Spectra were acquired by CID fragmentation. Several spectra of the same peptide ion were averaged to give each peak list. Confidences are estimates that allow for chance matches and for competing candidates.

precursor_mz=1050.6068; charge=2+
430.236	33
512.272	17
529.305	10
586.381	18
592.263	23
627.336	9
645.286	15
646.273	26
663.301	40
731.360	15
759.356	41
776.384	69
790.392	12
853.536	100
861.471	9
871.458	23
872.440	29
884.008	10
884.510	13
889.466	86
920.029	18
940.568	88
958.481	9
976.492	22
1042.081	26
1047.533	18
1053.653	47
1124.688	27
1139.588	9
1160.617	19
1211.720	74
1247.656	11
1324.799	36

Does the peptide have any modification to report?
None to report.

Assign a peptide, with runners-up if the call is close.
YVAGNSALISALSPVANLVLK
Posterior probability: 99%
Alternatives: none found

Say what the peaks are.
  853.536 y8
  940.568 y9
  889.466 b9
  1211.720 y12
  776.384 b8
  1053.653 y10
  759.356 b8-17
  663.301 b7
  1324.799 y13
  872.440 b9-17
  1124.688 y11
  646.273 b7-17
  1042.081 prec-17^2+
  871.458 b9-18
  592.263 b6
  976.492 b10
  1160.617 b12
  586.381 y5
  1047.533 b11
  645.286 b7-18
  884.510 y18^2+ M+1
  1247.656 b13
  884.008 y18^2+
  861.471 a9
  958.481 b10-18

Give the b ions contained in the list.
b6, b7, b8, b9, b10, b11, b12 and b13.

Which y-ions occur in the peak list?
y5, y8, y9, y10, y11, y12, y13 and y18.

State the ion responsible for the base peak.
Peak m/z 853.536 -> y8: the last 8 residues (PVANLVLK), charge 1+.

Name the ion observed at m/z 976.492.
m/z 976.492 is b10: the first 10 residues (YVAGNSALIS), charge 1+.